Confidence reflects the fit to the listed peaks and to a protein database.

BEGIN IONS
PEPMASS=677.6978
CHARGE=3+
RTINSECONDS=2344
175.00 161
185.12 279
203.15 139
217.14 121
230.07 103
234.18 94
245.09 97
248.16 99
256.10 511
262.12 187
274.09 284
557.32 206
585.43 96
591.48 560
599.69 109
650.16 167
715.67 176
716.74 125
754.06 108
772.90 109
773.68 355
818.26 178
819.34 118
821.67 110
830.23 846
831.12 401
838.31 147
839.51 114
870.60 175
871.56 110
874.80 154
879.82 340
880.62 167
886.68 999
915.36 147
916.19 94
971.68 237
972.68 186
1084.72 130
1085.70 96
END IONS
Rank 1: DSAVNDMTLITGQKPIVTK (99%)
Elemental formula: C87H151N23O30S; Calculated monoisotopic mass: 2030.0718 Da; Matched intensity: 49%; Cleavages seen: 12 of 18; Protein: Large ribosomal subunit protein uL5 (rplE, B8I7Z1); Species: Ruminiclostridium cellulolyticum; Neutral mass: 2030.072 Da
Fragment ions:
830.23 y15++
256.10 b3-H2O
879.82 y16++
274.09 b3
185.12 b2-H2O
971.68 y9
557.32 y5
972.68 y9 isotope
715.67 y13++
870.60 y8
650.16 y12++
915.36 y17++
203.15 b2
1084.72 y10
871.56 y8 isotope
599.69 y11++
772.90 y14++
248.16 y2
1085.70 y10 isotope

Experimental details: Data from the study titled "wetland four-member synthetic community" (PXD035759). Sample conditions: organism: Ruminiclostridium cellulolyticum + Desulfovibrio vulgaris + Methanospirillum hungatei + Methanosaeta concilii; strain: H10 + Hildenborough + JF-1 + GP6; material: cells (quad-culture cell pellet); medium: modified VM medium with 10 g/L cellulose. Proteolysis was carried out with trypsin. Fragment spectra were generated by HCD and measured on LTQ Orbitrap Elite. Fragment masses are of low resolution, good to about 0.5 m/z.